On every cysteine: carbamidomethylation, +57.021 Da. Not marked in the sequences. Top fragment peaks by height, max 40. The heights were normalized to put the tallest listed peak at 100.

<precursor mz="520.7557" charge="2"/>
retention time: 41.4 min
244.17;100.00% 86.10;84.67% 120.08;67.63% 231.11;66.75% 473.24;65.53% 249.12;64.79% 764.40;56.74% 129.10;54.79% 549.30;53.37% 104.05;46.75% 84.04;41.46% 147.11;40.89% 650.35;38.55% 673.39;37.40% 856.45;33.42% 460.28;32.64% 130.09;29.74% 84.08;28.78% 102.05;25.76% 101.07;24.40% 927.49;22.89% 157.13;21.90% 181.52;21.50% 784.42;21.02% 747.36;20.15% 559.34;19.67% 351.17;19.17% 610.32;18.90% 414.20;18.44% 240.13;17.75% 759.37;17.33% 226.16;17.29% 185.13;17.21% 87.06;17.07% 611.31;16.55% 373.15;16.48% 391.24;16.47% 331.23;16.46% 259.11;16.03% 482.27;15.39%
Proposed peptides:
1. EFNTGTFPK	near certain, 99%
Formula: C48H69N11O15 | Calculated mass: 1039.4975 Da | Precursor mass error: -0.6 ppm | Intensity explained: 52% | Backbone bonds with an ion: 6 of 8 | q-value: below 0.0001 | Species: Toxoplasma gondii | Measured neutral mass: 1039.497 Da
Peak assignments: 84.04 immonium E-H2O; 84.08 immonium K-NH3; 87.06 immonium N; 102.05 a1; 120.08 immonium F; 129.10 y1-H2O; 130.09 y1-NH3; 147.11 y1; 226.16 y2-H2O; 244.17 y2; 249.12 a2; 259.11 b2-H2O; 373.15 b3-H2O; 391.24 y3; 549.30 y5; 650.35 y6; 747.36 y7-NH3; 764.40 y7

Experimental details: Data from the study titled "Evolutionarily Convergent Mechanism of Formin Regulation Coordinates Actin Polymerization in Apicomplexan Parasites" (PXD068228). The material is from Toxoplasma gondii ME49. The study asks how formin 1 (FRM1) in Toxoplasma gondii is positioned at the parasite apex and regulated during the switch from intracellular replication to motility. Proteins bound to beads, likely co-purifying with FRM1, were identified by mass spectrometry; this revealed a complex with a protein methyltransferase. The proteins underwent trypsin digestion. Mass spectrometer used: Orbitrap Eclipse.